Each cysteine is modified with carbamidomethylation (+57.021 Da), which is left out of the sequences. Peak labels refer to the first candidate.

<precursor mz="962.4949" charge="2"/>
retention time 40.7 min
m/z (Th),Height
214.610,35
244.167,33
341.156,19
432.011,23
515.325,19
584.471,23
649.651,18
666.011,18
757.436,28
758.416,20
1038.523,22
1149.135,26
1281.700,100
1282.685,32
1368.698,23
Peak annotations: 244.167 is y2, 515.325 is y4, 1281.700 is y13, 1368.698 is y14
Hits:
1. AAVGQESPGGLEAGNAK[+72.0211]APK [0.35]
Precursor neutral mass: 1922.975 Da

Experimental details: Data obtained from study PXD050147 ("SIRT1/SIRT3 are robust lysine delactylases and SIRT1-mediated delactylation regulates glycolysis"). The sample derives from Homo sapiens. The sample: strain: HepG2; material: cells; health: hepatoblastoma; genotype: wild type; extract: lysine lactylation peptide enrichment (pan anti-Kla). Digestion of the proteins employed trypsin. Instrument: Q Exactive HF, HCD.